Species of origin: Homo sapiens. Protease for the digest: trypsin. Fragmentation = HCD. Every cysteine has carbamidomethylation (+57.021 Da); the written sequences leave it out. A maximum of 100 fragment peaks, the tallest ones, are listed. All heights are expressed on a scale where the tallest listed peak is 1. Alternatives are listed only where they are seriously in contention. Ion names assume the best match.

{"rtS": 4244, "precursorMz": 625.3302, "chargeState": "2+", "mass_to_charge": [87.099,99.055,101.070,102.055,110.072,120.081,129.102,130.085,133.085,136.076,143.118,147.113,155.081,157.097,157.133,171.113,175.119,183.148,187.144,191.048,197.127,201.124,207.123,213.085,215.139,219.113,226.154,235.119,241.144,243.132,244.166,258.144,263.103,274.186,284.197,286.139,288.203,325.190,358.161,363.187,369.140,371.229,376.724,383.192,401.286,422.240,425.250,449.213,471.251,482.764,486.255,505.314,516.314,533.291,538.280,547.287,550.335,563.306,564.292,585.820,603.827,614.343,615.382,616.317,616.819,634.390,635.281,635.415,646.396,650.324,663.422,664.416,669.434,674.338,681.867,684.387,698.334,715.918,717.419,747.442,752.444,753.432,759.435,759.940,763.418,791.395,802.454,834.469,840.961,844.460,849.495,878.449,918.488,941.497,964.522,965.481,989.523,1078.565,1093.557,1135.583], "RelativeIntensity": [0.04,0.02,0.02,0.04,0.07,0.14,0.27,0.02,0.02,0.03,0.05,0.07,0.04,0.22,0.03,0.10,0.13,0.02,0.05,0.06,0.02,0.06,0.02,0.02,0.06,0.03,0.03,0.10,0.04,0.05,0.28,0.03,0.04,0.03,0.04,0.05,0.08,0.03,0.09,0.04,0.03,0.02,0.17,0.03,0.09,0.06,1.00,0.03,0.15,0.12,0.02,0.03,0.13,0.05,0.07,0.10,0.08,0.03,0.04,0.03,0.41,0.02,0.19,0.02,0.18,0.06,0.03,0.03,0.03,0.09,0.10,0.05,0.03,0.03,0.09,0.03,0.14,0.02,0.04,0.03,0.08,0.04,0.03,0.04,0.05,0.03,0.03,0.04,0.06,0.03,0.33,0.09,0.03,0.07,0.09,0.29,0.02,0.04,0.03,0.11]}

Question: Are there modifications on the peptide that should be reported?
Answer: Yes, it is modified: carbamylation on the N-terminus.

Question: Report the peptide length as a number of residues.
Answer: A total of 10 residues.

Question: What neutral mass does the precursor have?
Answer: 1248.646 Da, which is the difference m/z − 1.00728 multiplied by 2.

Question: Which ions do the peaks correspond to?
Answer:
- 102.055: immonium E
- 110.072: immonium H
- 129.102: a1
- 157.097: b1
- 175.119: y1
- 207.123: internal PH-28
- 213.085: internal DP
- 235.119: internal PH
- 258.144: a2
- 286.139: b2
- 288.203: y2
- 376.724: y6^2+
- 401.286: y3
- 425.250: y7^2+
- 449.213: internal DPHV
- 482.764: y8^2+
- 516.314: y4
- 538.280: b9^2+
- 547.287: y9^2+
- 615.382: y5
- 616.819: p-17^2+
- 635.281: b5
- 752.444: y6
- 849.495: y7
- 964.522: y8
- 1093.557: y9

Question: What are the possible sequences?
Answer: (carb)-LEDPHVDIIR [0.99]

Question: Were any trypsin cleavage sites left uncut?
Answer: Zero.

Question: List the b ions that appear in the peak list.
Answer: b1, b2, b5 and b9.

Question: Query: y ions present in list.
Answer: y1, y2, y3, y4, y5, y6, y7, y8 and y9.